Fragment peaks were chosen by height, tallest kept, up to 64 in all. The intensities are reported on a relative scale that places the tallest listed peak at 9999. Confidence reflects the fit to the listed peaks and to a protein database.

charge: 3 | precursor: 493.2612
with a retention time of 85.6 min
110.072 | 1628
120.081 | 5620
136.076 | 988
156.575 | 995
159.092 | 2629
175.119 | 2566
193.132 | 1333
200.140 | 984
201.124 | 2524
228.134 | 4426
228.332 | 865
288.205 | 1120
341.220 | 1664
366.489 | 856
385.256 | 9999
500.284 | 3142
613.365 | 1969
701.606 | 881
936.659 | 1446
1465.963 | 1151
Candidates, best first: {"LNIFDFDIDPLR": "99%"}
PTMs: none
Chemical formula: C69H104N16O20
Calculated mass: 1476.7613 Da
Precursor error: +0.3 ppm
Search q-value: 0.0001
Protein match: Sodium-coupled monocarboxylate transporter 2 (SLC5A12, A7MBD8)
Position in protein: 223-234
Protein's organism: Bos taurus
Order not fixed by the main ion series: L1-N2, F4-D7
What each peak is: [(120.081, "imm. F"), (175.119, "y1"), (193.132, "y3++"), (200.140, "a2"), (228.134, "b2"), (288.205, "y2"), (341.220, "b3"), (385.256, "y3"), (500.284, "y4"), (613.365, "y5")]

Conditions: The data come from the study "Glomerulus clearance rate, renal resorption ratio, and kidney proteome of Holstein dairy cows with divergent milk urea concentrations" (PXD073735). The biological material was derived from Bos taurus. The sample: strain: German Holstein; material: kidney cortex and medulla; medium: total mixed ration, 15% crude protein. Protein digestion was performed with trypsin. Spectrometer: Q Exactive HF.